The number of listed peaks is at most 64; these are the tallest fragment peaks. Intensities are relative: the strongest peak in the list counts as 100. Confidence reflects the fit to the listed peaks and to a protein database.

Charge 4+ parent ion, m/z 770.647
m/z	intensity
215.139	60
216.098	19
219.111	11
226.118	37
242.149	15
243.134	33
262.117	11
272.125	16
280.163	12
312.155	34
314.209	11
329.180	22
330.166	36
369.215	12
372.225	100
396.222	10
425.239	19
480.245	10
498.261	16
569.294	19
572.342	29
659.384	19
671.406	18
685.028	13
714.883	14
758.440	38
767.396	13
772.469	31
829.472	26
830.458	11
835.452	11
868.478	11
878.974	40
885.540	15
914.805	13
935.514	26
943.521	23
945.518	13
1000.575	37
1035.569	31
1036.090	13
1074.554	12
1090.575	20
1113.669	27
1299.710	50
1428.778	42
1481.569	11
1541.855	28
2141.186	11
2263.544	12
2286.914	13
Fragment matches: b2 = 219.111, AAE internal = 272.125, PTVA internal = 369.215, y3 = 372.225, PTVAEA internal = 569.294, y5 = 572.342, y6 = 671.406, y7 = 758.440, y8 = 829.472, y9 = 943.521, b9 = 945.518, b10 = 1074.554, y10 = 1090.575
Peptide call: FALQTLAAEEFPTVAEAAEFNASVSLPQK
Reliability: very likely, 90%
Alternative assignments: -
Modified residues: none
Elemental formula: C140H215N33O45
Theoretical neutral mass: 3078.5550 Da
Intensity explained: 29%
Taxon: Cupriavidus metallidurans
Further peaks fit a co-eluting peptide: LESLLSQLEGEIDILQVEKR (3+, m/z 771.43): b2 = 243.134, b3 = 330.166, y5 = 659.384, y6 = 772.469, y8 = 1000.575, y9 = 1113.669, y12 = 1428.778, y13 = 1541.855

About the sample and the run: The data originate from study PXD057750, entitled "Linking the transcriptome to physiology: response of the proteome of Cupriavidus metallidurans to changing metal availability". The sample was taken from Cupriavidus metallidurans CH34. Conditions of this sample: medium: Tris-buffered mineral salt medium with sodium gluconate. Protease used: trypsin. Instrument: Orbitrap Exploris 480, HCD.